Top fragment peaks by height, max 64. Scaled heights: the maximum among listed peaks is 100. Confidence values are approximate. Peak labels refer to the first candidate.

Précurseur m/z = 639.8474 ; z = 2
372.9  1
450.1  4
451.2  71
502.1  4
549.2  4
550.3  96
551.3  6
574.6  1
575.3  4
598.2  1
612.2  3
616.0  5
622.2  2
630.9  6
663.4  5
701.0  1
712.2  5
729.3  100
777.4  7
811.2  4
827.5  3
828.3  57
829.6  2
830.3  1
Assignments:
451.2 → y1 +K(itraq8)
550.3 → y2 +V
663.4 → y3 +I
777.4 → y4 +N
575.3 → y7++ +QDE
502.1 → b4
616.0 → b5 +N
729.3 → b6 +I
828.3 → b7 +V
712.2 → b6-NH3
811.2 → b7-NH3
630.9 → precursor-H2O++
551.3 → y2 iso1
Call: (ac)-SQDENIVK(itraq8), 0.99
Modifications: acetylation on the N-terminus and an iTRAQ 8-plex tag on K8
Calculated mass: 1277.6770 Da
Precursor error: +2.5 ppm
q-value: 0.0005
Protein match: Aspartate--tRNA ligase, cytoplasmic (DPS1, P04802)
Position in protein: 2-9
Organism: Saccharomyces cerevisiae
Observed mass: 1277.680 Da
Order taken from the database: Q2-E4

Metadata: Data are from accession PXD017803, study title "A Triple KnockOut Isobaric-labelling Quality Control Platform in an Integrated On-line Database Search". The sample was prepared from Saccharomyces cerevisiae. The study presents a quality control platform for isobaric-tag (TMTpro) quantification built on a Triple Knock-Out yeast digest standard, in which knockout channels reveal ratio compression from ion interference. Labelled standard digests are acquired with different acquisition methods to compare interference and instrument performance. Digestion of the proteins employed trypsin. Spectra were acquired by CID fragmentation. Low-resolution MS/MS; allow 0.5 m/z on fragment masses.